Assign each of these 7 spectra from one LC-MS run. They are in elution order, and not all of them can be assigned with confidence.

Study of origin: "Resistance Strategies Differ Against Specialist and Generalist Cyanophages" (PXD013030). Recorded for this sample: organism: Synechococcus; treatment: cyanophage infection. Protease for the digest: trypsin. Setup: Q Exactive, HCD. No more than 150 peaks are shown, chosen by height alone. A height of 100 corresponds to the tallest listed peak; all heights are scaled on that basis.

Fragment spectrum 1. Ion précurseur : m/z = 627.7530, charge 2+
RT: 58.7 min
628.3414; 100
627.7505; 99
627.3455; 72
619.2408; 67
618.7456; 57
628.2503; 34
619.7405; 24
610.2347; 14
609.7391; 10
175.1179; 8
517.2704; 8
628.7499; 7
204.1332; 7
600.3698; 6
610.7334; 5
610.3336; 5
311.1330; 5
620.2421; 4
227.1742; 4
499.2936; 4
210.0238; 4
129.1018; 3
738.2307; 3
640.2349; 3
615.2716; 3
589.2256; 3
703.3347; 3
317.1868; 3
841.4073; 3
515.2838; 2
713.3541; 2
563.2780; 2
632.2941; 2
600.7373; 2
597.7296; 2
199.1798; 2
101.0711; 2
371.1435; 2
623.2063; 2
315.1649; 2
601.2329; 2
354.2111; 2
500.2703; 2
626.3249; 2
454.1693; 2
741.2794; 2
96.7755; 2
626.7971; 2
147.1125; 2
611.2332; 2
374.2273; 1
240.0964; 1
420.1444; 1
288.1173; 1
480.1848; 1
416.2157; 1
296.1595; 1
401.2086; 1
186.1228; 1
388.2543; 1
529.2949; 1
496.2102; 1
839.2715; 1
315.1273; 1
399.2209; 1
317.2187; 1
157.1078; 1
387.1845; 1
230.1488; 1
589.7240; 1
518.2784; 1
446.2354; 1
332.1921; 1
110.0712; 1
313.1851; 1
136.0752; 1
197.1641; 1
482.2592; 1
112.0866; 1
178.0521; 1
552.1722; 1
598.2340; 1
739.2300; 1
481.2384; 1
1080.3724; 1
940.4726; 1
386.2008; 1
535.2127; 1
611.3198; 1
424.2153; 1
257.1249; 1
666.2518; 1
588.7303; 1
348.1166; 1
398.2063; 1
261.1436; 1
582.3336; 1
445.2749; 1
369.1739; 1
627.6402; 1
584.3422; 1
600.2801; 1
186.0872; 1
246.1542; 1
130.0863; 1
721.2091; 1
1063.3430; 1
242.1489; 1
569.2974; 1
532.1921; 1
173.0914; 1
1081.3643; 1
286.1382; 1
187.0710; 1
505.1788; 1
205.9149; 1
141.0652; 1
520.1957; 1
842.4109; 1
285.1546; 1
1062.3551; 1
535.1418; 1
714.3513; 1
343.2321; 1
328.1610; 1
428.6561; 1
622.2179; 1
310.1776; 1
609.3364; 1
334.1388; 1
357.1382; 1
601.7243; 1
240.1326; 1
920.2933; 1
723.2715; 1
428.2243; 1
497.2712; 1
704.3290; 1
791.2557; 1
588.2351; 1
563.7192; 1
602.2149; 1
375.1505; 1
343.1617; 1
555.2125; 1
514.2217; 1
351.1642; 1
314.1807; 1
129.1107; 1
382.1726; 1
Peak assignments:
y1 +R: 175.1179
y2 +A: 246.1542
y3 +A: 317.1868
y4 +E: 446.2354
y5 +A: 517.2704
y6 +D: 632.2941
y7 +A: 703.3347
y8++ +D[+37.9469]: 428.6561
y11++ +AAA: 535.2127
y12++ +G: 563.7192
b2 +QG: 186.0872
b3 +A: 257.1249
b4 +A: 328.1610
b6 +AD[+37.9469]: 552.1722
b7 +A: 623.2063
b8 +D: 738.2307
b12: 1080.3724
y1-H2O: 157.1078
y4-H2O: 428.2243
y6-NH3: 615.2716
y7-H2O++: 343.1617
y8-NH3: 839.2715
y8-NH3++: 420.1444
y12-NH3++: 555.2125
b3-NH3: 240.0964
b4-NH3: 311.1330
b5-NH3: 382.1726
b6-NH3: 535.1418
b8-NH3: 721.2091
b9-H2O: 791.2557
b10-H2O: 920.2933
b12-H2O: 1062.3551
b12-NH3: 1063.3430
a1: 101.0711
parent-H2O++: 618.7456
parent-NH3++: 619.2408
parent++: 627.7505
int(AD): 187.0710
immonium R-NH3: 112.0866
y5 isotope: 518.2784
parent-NH3++ isotope: 619.7405
parent-NH3++ 2nd isotope: 620.2421
parent++ isotope: 628.2503
parent++ 2nd isotope: 628.7499
b8 isotope: 739.2300
Leading candidate: QGAAADADAEAAR and a calcium ion in place of two protons (+37.947 Da), position not fixed by the fragments
Probability: 90%
Not ruled out: nothing close
Precursor neutral mass: 1253.491 Da

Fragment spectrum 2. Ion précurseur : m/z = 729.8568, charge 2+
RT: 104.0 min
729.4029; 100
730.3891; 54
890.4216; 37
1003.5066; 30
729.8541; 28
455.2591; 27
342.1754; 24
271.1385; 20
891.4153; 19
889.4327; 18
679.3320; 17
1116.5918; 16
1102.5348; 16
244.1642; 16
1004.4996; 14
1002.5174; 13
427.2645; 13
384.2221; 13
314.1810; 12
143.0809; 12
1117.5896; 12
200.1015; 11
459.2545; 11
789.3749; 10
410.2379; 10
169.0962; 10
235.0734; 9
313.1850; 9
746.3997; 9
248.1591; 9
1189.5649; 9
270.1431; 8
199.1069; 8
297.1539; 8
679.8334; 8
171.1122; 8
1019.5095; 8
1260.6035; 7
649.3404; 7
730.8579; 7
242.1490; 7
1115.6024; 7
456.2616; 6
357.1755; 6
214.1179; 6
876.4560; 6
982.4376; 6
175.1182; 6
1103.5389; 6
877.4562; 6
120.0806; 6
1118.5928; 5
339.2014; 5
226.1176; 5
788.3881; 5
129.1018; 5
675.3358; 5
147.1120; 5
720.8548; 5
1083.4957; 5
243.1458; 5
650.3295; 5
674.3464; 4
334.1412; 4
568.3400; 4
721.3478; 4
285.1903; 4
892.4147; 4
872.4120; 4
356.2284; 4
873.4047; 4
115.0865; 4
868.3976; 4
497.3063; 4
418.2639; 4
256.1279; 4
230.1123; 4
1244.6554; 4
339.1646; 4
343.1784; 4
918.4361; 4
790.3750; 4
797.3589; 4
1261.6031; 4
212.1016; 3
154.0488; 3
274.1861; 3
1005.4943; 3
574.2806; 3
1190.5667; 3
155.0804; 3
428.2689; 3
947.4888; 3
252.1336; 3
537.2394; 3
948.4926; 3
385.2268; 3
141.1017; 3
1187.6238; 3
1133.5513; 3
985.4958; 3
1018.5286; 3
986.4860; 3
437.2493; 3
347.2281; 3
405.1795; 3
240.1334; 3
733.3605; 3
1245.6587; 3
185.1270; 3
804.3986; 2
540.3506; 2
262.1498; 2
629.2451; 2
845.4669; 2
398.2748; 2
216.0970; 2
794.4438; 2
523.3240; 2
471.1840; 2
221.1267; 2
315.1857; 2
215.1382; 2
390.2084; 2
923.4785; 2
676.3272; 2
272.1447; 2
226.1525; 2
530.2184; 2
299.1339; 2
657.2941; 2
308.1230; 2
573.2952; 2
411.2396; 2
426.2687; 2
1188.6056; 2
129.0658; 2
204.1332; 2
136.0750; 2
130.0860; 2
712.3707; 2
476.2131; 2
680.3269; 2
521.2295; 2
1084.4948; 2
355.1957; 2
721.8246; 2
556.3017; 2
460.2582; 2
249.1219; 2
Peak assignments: nothing assigned
Leading candidate: none found
Precursor neutral mass: 1457.699 Da

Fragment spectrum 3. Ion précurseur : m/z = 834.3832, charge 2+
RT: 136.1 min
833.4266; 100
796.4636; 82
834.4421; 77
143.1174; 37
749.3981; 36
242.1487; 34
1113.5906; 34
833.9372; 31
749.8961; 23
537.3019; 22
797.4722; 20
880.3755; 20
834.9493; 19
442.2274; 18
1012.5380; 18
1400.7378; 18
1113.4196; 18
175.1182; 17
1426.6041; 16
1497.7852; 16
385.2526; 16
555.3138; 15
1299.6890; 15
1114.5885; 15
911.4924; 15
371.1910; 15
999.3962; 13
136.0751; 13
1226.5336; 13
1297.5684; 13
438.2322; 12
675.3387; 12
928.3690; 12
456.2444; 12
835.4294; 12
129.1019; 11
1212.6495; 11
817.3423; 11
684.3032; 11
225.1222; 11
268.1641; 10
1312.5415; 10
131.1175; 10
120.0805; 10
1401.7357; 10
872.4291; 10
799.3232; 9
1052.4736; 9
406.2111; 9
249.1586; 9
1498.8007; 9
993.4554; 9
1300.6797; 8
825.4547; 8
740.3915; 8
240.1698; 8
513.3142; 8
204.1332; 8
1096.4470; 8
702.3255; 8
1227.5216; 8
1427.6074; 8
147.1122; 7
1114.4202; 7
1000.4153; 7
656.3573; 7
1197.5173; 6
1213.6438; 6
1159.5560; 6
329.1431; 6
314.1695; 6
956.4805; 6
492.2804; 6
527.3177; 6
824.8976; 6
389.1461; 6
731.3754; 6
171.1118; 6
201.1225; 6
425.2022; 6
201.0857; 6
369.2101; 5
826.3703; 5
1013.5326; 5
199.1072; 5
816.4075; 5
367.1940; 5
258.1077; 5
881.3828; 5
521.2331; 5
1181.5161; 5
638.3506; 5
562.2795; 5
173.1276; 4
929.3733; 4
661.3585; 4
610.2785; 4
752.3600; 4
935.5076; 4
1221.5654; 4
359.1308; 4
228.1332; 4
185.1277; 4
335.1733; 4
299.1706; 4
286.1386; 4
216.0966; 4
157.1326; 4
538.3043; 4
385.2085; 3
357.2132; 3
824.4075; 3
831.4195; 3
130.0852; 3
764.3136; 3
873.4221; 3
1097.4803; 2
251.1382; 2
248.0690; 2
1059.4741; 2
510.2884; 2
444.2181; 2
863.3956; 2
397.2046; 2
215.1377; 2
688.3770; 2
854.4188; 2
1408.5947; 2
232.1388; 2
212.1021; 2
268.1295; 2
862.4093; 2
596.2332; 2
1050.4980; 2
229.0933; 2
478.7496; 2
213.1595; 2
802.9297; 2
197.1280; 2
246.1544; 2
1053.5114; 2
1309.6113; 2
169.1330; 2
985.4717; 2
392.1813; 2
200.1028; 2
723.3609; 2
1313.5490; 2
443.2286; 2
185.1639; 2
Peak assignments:
y1 +K: 147.1122
y2 +M[+57.0215]: 335.1733
y3 +A: 406.2111
y4 +D: 521.2331
y5 +Y: 684.3032
y6 +D: 799.3232
y7 +E: 928.3690
y8 +A: 999.3962
y10 +IN: 1226.5336
y11 +A: 1297.5684
y12 +E: 1426.6041
b2 +LQ: 242.1487
b3 +E: 371.1910
b4 +A: 442.2274
b5 +I: 555.3138
b7 +NA: 740.3915
y1-H2O: 129.1019
y1-NH3: 130.0852
y12-H2O: 1408.5947
b2-NH3: 225.1222
b4-NH3: 425.2022
b5-H2O: 537.3019
b7-NH3: 723.3609
a5: 527.3177
int(AIN): 299.1706
int(EAI): 314.1695
int(QEA): 329.1431
immonium Y: 136.0751
b4 isotope: 443.2286
b5-H2O isotope: 538.3043
y7 isotope: 929.3733
y12 isotope: 1427.6074
Leading candidate: LQEAINAEDYDAM[+57.0215]K
Probability: 75%
Not ruled out: nothing close
Precursor neutral mass: 1666.752 Da

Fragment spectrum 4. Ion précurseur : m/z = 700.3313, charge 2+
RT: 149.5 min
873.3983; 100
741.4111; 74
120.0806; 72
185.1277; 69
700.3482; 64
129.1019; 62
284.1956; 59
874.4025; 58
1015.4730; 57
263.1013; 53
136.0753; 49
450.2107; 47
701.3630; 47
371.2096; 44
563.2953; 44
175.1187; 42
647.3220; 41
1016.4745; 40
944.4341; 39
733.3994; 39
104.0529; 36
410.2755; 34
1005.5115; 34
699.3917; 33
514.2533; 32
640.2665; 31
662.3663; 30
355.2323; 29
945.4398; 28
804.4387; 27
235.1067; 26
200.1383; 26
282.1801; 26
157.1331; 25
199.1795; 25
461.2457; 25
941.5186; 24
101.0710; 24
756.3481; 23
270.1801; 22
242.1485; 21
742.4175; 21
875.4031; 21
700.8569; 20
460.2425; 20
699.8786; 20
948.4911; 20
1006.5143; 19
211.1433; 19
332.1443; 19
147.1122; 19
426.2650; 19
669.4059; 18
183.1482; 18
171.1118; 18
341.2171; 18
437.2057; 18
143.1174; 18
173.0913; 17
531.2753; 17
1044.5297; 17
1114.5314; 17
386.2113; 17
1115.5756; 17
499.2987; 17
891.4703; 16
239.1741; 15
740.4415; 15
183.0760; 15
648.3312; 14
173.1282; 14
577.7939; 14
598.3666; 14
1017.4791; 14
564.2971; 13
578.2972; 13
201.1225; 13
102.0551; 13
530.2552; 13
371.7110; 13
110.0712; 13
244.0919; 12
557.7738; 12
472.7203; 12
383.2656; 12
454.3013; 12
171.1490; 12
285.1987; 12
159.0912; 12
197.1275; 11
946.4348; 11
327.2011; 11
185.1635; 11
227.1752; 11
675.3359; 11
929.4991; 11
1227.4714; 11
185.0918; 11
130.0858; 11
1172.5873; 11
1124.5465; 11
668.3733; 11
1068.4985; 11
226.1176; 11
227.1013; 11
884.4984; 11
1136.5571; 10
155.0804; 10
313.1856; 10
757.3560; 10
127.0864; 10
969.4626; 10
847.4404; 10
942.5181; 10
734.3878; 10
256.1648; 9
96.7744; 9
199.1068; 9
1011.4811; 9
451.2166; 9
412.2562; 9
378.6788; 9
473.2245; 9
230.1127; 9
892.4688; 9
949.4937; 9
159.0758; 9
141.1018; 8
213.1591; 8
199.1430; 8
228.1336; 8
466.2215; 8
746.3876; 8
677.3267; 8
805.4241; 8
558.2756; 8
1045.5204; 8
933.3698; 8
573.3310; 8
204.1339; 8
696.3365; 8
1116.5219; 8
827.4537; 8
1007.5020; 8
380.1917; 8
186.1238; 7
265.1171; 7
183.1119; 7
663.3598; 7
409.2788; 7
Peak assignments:
y1 +R: 175.1187
y4 +GAM[+15.9949]: 450.2107
y5 +L: 563.2953
y6 +V: 662.3663
y7 +A: 733.3994
y8 +A: 804.4387
y9 +S: 891.4703
y10 +G: 948.4911
y11 +G: 1005.5115
y12 +M: 1136.5571
b2 +FD: 263.1013
y4-CH4SO: 386.2113
y5-CH4SO: 499.2987
y6-CH4SO: 598.3666
y7-CH4SO: 669.4059
y8-CH4SO: 740.4415
y10-CH4SO: 884.4984
y11-CH4SO: 941.5186
a2: 235.1067
int(SAA): 230.1127
int(AAV): 242.1485
int(VLG): 270.1801
int(AVL): 284.1956
int(AVLG): 341.2171
int(AAVL): 355.2323
immonium M: 104.0529
immonium F: 120.0806
int(AVL) isotope: 285.1987
y4 isotope: 451.2166
y5 isotope: 564.2971
y9 isotope: 892.4688
y11-CH4SO isotope: 942.5181
y10 isotope: 949.4937
y11 isotope: 1006.5143
Leading candidate: FDMGGSAAVLGAM[+15.9949]R at M+1
Probability: 99%
Not ruled out: nothing close
Monoisotopic mass: 1397.6432 Da; Precursor neutral mass: 1398.648 Da (M+1 peak); Residues whose order the peaks leave open: F1-D2, G11-M13

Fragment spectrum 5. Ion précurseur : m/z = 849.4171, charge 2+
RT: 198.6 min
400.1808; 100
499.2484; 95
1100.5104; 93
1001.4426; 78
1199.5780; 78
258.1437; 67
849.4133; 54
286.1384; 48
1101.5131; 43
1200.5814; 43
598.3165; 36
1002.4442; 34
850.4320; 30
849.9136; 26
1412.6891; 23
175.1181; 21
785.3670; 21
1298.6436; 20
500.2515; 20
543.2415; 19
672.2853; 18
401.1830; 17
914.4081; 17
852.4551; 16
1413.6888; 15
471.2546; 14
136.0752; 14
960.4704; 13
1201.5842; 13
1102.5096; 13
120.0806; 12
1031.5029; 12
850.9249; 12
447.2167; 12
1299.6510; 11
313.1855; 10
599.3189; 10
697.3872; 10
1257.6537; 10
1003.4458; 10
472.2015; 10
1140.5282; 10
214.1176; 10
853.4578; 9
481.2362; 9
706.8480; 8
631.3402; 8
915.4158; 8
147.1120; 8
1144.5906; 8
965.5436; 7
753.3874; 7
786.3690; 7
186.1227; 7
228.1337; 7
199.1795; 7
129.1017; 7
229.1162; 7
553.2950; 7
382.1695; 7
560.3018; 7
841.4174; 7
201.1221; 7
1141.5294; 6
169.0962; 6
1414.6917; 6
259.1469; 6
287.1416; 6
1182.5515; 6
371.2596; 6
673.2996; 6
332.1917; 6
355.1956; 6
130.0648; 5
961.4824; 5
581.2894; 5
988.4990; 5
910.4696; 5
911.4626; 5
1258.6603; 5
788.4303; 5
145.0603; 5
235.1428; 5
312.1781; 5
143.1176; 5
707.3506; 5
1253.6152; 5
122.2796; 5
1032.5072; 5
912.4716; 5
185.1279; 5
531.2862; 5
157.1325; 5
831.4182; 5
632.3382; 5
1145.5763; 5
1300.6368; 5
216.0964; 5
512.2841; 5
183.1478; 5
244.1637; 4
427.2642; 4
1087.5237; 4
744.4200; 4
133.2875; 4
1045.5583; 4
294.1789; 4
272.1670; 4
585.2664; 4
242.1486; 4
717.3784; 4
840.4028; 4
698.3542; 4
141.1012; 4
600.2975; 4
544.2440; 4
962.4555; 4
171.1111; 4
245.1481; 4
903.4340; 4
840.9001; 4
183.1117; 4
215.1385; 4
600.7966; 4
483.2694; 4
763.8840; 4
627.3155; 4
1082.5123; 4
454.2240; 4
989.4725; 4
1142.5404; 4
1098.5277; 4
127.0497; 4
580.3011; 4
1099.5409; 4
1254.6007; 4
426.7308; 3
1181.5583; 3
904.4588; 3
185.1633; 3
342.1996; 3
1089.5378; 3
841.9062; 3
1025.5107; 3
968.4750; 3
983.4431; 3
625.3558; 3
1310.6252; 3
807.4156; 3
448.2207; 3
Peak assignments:
y1 +R: 175.1181
y2 +H: 312.1781
y3 +C[+57.0215]: 472.2015
y4 +A: 543.2415
y5 +E: 672.2853
y6 +L: 785.3670
y7 +E: 914.4081
y8 +S: 1001.4426
y9 +V: 1100.5104
y10 +V: 1199.5780
y10++: 600.2975
y11 +V: 1298.6436
y12 +N: 1412.6891
y12++: 706.8480
b2 +[+57.0215]-DL: 286.1384
b3 +N: 400.1808
b4 +V: 499.2484
b5 +V: 598.3165
b6 +V: 697.3872
y10-H2O: 1181.5583
y10-NH3: 1182.5515
b3-H2O: 382.1695
b4-H2O: 481.2362
b5-H2O: 580.3011
b5-NH3: 581.2894
a1: 145.0603
a2: 258.1437
a4: 471.2546
parent-H2O++: 840.4028
parent++: 849.4133
int(NV-CO): 186.1227
int(NV): 214.1176
int(LN): 228.1337
int(NVV): 313.1855
a2 isotope: 259.1469
b2 isotope: 287.1416
b3 isotope: 401.1830
b4 isotope: 500.2515
y4 isotope: 544.2440
b5 isotope: 599.3189
y10++ isotope: 600.7966
y12++ isotope: 707.3506
y6 isotope: 786.3690
parent-H2O++ isotope: 840.9001
parent++ isotope: 849.9136
y7 isotope: 915.4158
y8 isotope: 1002.4442
y8 2nd isotope: 1003.4458
y9 isotope: 1101.5131
y9 2nd isotope: 1102.5096
y10 isotope: 1200.5814
y10 2nd isotope: 1201.5842
y11 isotope: 1299.6510
y12 isotope: 1413.6888
y12 2nd isotope: 1414.6917
Leading candidate: [+57.0215]-DLNVVVSELEAC[+57.0215]HR
Probability: 45%
Not ruled out: D[+57.0215]LNVVVSELEAC[+57.0215]HR, 25%
Precursor neutral mass: 1696.820 Da

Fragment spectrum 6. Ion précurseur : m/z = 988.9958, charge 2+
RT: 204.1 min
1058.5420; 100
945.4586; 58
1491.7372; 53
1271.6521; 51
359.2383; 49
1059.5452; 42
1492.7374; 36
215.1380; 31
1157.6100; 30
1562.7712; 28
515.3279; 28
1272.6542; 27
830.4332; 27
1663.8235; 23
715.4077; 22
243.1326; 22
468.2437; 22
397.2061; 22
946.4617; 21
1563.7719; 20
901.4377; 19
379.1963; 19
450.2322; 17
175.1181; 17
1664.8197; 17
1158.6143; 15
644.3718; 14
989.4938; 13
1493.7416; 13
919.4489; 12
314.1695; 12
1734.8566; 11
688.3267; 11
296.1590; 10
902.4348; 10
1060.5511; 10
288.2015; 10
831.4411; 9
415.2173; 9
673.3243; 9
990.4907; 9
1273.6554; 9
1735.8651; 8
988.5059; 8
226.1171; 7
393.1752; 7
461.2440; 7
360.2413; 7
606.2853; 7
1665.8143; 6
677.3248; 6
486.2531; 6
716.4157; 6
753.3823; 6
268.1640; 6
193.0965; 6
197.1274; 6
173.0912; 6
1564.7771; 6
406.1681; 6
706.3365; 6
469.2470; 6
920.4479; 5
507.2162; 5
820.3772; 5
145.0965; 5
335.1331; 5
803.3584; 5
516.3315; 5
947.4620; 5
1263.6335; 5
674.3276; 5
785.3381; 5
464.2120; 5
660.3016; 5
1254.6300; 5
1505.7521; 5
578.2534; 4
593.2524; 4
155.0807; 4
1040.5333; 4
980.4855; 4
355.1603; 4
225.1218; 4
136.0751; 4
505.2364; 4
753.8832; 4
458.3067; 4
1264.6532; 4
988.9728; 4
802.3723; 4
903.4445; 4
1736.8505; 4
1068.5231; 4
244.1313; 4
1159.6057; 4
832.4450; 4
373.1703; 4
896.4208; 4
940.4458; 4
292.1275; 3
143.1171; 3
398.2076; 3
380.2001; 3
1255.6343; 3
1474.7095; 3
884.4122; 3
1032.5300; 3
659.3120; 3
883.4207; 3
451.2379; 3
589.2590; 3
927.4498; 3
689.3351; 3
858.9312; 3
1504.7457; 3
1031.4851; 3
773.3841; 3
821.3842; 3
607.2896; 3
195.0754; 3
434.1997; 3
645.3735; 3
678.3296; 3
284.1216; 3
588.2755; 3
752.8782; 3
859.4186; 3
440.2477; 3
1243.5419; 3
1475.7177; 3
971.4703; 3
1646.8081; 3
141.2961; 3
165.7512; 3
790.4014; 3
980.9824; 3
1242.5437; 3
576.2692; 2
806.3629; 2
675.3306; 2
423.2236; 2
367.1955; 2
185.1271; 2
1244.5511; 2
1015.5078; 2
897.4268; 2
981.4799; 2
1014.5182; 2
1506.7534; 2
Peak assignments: nothing assigned
Leading candidate: none found
Precursor neutral mass: 1975.977 Da

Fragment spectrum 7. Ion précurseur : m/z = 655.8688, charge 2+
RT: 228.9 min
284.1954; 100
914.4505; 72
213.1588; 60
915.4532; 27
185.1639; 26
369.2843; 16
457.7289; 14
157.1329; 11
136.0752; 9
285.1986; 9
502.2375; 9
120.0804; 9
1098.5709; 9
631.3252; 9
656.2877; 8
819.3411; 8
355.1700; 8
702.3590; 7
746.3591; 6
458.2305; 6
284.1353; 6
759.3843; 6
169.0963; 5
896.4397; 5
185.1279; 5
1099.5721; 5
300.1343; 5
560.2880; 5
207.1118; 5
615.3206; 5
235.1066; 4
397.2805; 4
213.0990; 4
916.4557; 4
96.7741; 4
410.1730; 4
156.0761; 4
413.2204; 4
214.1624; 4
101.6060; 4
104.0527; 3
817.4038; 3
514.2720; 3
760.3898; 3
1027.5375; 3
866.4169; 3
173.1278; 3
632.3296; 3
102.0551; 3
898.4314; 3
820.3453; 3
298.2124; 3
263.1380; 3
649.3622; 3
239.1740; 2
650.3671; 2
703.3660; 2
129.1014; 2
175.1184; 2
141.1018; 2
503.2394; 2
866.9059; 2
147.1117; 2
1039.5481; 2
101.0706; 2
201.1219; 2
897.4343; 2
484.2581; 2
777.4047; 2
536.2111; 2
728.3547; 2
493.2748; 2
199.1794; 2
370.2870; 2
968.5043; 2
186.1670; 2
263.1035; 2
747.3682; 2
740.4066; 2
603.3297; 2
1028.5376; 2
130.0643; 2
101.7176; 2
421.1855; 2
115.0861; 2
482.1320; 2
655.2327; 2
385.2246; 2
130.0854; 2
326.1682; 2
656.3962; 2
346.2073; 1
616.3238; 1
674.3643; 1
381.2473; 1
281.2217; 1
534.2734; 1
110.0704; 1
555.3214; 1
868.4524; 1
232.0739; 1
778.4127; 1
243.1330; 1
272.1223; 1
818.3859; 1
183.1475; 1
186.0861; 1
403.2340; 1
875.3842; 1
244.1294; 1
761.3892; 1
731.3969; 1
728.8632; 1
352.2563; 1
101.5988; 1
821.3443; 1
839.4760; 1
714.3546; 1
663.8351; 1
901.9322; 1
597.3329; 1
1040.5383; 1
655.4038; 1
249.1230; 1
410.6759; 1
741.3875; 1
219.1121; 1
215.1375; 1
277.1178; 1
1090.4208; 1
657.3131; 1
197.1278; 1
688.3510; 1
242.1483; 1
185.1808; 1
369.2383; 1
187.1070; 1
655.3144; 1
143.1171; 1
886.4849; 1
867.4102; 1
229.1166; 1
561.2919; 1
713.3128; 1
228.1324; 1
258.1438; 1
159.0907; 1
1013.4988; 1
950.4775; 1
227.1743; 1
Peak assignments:
y1 +H: 156.0761
y2 +G: 213.0990
y3 +A: 284.1353
y4 +A: 355.1700
y5 +F: 502.2375
y6 +L: 615.3206
y7 +M: 746.3591
y8 +A: 817.4038
y9 +P: 914.4505
y9++: 457.7289
y10 +I: 1027.5375
y10++: 514.2720
y11 +A: 1098.5709
b2 +VL: 213.1588
b3 +A: 284.1954
b4 +I: 397.2805
a2: 185.1639
a4: 369.2843
int(PA-CO): 141.1018
int(LA-CO): 157.1329
int(PA): 169.0963
int(LA): 185.1279
int(FA): 219.1121
int(LAI): 298.2124
int(PAM): 300.1343
int(LFAA): 403.2340
int(IPAM): 413.2204
int(PAMLF): 560.2880
int(PAMLFA): 631.3252
immonium M: 104.0527
immonium H: 110.0704
immonium F: 120.0804
a2 isotope: 186.1670
b2 isotope: 214.1624
b3 isotope: 285.1986
a4 isotope: 370.2870
y9++ isotope: 458.2305
y5 isotope: 503.2394
int(PAMLF) isotope: 561.2919
y6 isotope: 616.3238
int(PAMLFA) isotope: 632.3296
y7 isotope: 747.3682
y9 isotope: 915.4532
y9 2nd isotope: 916.4557
y10 isotope: 1028.5376
y11 isotope: 1099.5721
Leading candidate: VLAIPAMLFAAGH
Probability: 99%
Not ruled out: nothing close
Monoisotopic mass: 1309.7217 Da; Precursor neutral mass: 1309.723 Da; Residues whose order the peaks leave open: V1-L2